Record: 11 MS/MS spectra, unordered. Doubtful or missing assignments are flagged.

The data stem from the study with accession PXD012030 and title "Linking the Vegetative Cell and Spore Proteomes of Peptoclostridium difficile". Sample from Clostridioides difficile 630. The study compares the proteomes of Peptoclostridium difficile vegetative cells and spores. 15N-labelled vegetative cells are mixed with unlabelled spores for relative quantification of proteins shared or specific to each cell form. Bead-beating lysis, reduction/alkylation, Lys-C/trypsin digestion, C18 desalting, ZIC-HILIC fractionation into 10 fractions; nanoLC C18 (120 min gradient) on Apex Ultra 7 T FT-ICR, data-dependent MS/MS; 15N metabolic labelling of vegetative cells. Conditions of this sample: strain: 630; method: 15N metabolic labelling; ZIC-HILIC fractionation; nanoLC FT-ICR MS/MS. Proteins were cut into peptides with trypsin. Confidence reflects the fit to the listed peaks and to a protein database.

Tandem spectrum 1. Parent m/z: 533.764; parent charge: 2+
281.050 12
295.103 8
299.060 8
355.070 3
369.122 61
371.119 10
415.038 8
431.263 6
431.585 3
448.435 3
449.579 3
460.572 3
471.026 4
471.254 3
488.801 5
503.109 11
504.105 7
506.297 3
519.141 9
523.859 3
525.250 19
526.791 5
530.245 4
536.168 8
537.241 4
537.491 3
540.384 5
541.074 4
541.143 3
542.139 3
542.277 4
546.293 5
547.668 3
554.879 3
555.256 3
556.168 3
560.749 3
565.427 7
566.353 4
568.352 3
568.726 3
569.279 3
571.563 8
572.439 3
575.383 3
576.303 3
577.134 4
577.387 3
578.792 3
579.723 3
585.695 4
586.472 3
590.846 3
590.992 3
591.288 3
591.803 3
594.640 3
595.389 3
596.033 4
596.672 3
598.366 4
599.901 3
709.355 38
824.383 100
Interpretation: NKDYDNIGK - 30%
Annotation: [(824.383, "y7"), (709.355, "y6"), (525.250, "parent-NH3(2+)"), (431.263, "y4"), (546.293, "y5")]

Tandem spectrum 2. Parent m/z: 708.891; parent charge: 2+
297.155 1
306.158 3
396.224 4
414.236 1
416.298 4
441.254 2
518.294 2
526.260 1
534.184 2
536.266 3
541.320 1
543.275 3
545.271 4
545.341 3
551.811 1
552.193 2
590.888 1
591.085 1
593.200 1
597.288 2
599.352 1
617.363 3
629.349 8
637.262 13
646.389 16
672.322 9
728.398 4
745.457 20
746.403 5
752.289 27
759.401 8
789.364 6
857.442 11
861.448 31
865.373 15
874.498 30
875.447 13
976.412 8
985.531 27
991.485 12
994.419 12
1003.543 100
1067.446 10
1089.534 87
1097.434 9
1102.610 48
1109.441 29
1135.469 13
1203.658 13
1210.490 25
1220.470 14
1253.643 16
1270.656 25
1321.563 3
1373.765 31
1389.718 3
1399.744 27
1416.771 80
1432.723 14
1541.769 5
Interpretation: LNSIDKDINEKK - 75%
Annotation: [(1416.771, "parent"), (1102.610, "y9"), (874.498, "y7"), (1270.656, "b11"), (1253.643, "b11-NH3"), (746.403, "y6"), (728.398, "y6-H2O"), (543.275, "b5"), (518.294, "y4"), (297.155, "b3-H2O"), (551.811, "y9(2+)")]

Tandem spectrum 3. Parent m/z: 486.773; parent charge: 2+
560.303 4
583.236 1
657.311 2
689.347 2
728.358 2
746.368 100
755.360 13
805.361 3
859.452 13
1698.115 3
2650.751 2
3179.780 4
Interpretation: ILGEGNLEK - 98%
Calculated monoisotopic mass: 971.5288 Da
Annotation: [(746.368, "y7"), (859.452, "y8"), (560.303, "y5"), (728.358, "y7-H2O"), (689.347, "y6")]

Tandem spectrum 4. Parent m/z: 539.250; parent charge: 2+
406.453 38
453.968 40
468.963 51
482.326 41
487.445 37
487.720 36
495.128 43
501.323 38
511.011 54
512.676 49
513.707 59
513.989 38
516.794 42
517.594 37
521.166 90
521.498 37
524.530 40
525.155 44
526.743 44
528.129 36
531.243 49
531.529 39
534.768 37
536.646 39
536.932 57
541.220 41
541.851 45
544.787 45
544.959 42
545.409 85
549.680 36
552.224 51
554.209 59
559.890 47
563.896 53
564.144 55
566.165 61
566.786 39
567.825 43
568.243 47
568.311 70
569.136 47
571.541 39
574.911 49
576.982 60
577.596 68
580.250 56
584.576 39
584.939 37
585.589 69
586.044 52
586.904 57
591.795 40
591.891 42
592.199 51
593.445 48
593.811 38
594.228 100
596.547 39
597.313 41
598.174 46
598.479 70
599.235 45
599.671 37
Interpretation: no confident match

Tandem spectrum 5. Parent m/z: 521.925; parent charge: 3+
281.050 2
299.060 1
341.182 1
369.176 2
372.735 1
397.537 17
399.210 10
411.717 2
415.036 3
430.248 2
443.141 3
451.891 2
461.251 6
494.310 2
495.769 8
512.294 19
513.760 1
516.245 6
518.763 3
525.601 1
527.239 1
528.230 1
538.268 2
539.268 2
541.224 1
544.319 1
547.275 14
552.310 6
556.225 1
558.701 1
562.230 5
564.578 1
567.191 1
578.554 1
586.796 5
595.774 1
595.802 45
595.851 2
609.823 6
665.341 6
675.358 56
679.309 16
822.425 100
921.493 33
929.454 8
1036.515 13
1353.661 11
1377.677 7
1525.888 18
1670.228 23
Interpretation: ESEDLMDGAKDIIK - 90%
Calculated monoisotopic mass: 1562.7498 Da
Annotation: [(495.769, "y9(2+)"), (516.245, "parent-NH3(3+)"), (609.823, "y11(2+)"), (665.341, "y12-H2O(2+)"), (552.310, "y10(2+)"), (443.141, "b4-H2O"), (430.248, "y8(2+)"), (372.735, "y7(2+)"), (556.225, "b5-H2O")]

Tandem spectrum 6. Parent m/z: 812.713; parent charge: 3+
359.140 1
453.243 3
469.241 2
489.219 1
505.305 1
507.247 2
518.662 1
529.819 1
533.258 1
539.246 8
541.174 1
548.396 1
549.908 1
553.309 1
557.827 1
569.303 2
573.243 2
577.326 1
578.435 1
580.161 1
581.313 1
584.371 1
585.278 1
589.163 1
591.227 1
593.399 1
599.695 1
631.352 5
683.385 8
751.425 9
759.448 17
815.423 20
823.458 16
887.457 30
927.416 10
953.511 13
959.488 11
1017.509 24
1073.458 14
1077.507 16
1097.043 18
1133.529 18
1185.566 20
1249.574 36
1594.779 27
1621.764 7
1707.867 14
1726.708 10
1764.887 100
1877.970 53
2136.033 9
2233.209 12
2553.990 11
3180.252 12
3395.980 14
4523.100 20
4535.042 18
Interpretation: unidentified

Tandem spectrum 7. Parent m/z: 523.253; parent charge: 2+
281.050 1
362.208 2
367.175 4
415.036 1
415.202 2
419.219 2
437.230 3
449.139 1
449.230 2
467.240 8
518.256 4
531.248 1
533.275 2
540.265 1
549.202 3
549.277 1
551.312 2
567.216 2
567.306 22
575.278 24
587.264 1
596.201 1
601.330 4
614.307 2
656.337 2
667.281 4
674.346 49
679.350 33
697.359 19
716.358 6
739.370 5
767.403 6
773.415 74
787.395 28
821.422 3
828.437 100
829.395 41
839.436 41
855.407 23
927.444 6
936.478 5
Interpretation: none found

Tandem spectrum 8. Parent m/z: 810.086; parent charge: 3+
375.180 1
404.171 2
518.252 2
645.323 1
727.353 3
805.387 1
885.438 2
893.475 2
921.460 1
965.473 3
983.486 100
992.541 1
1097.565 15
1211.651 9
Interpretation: YLVDNFGIETGAGVVGADIYVQK - 60%
Annotation: [(893.475, "y8"), (992.541, "y9")]

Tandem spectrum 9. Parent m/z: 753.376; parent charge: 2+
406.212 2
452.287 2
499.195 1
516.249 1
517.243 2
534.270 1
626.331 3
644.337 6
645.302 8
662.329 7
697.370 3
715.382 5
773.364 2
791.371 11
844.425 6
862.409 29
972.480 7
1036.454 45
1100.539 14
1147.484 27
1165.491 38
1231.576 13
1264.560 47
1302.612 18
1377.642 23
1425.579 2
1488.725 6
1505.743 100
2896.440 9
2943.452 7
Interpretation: DILKMNENELMR - 90%
Calculated monoisotopic mass: 1504.7378 Da
Annotation: [(1505.743, "parent"), (1036.454, "y8"), (791.371, "y6"), (645.302, "y5-NH3"), (662.329, "y5"), (844.425, "b7"), (715.382, "b6"), (697.370, "b6-H2O"), (773.364, "y6-H2O"), (452.287, "b4-H2O")]

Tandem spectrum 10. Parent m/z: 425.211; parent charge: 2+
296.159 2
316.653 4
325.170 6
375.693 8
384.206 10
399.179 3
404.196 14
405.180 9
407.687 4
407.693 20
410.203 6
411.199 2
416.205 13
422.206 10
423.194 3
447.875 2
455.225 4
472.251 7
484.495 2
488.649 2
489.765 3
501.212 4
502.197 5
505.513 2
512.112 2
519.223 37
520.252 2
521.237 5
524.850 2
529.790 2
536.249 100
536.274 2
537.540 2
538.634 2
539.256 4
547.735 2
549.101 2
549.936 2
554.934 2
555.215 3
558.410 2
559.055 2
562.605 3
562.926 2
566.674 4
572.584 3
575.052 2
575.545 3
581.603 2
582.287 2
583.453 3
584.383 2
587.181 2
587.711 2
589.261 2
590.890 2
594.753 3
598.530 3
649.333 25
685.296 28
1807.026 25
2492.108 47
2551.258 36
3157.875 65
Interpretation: EALNQM[+15.9949]K - 70%
Annotation: [(536.249, "y4"), (519.223, "y4-NH3"), (685.296, "b6-H2O"), (649.333, "y5"), (404.196, "y3-H2O"), (416.205, "parent-H2O(2+)"), (422.206, "y3"), (405.180, "y3-NH3"), (472.251, "y4-CH4SO"), (410.203, "b4-H2O"), (325.170, "y5(2+)"), (539.256, "b5-NH3"), (316.653, "y5-NH3(2+)"), (296.159, "b3-H2O")]

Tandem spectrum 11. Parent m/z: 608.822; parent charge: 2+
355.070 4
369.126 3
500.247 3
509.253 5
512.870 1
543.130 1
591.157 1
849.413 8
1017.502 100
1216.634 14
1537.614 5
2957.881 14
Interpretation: AKPATSVQDGSR - 60%
Annotation: [(1017.502, "y10"), (1216.634, "parent"), (849.413, "y8"), (509.253, "y10(2+)"), (500.247, "y10-H2O(2+)")]